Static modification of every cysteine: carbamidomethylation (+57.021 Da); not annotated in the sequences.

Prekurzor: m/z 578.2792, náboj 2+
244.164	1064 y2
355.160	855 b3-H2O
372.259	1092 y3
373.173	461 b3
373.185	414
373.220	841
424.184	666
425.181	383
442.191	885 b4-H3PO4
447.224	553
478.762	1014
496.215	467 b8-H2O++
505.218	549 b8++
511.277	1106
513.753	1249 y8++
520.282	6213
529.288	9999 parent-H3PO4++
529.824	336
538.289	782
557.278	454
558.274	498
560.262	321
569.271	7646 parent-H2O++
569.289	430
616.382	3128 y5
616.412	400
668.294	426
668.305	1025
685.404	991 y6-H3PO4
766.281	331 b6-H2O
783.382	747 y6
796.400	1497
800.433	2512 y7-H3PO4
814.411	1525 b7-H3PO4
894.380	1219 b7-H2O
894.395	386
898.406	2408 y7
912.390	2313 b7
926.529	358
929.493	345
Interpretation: EKDS[Phospho]PFKPK (99%)
Mods: phosphorylation on S4
Formula: C49H79N12O18P
Calculated monoisotopic mass: 1154.5373 Da
Precursor error: +5.7 ppm
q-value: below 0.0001
Protein: Retinoblastoma-binding protein 5 (RBBP5, Q15291)
Protein positions: 494-502
Precursor neutral mass: 1154.544 Da
Stretches of unproven order: P5-F6

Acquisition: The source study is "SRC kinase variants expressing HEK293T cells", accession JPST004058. In terms of species, the sample is from Homo sapiens. Sample details: strain: HEK293T; material: cell lysate; extract: TiO2 phosphopeptide enrichment. Protein digestion was performed with trypsin.